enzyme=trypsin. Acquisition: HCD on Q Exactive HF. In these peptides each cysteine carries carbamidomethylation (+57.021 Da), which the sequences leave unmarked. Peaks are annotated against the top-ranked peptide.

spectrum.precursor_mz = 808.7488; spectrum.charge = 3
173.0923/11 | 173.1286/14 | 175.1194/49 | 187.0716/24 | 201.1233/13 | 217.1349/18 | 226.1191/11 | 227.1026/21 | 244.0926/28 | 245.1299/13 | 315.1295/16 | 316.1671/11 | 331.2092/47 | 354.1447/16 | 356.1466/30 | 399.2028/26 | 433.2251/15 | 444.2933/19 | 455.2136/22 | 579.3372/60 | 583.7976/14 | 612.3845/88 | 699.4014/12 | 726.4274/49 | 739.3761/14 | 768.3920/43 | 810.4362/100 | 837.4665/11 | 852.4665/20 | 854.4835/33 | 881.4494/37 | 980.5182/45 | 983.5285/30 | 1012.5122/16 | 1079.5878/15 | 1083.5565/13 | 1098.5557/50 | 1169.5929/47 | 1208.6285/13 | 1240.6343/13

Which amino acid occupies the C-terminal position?
That is arginine (R).

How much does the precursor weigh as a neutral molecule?
Using (m/z − 1.00728) × 3, the mass is 2423.225 Da.

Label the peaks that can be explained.
175.12 is y1 +R; 331.21 is y3 +GV; 444.29 is y4 +L; 612.38 is y6 +PA; 726.43 is y7 +N; 854.48 is y8 +Q; 983.53 is y9 +E; 1098.56 is y10 +D; 1169.59 is y11 +A; 1240.63 is y12 +A; 187.07 is b2 +DA; 244.09 is b3 +G; 315.13 is b4 +A; 768.39 is b8; 433.23 is b9++ +P; 1012.51 is b10 +F; 1083.56 is b11 +A; 837.47 is y8-NH3; 583.80 is b12-H2O++; 173.09 is internal AT; 217.13 is internal PF-CO; 245.13 is internal PF; 316.17 is internal PFA

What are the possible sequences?
DAGADKPLPFATAADEQNPALGVR
Confidence in the match: 0.99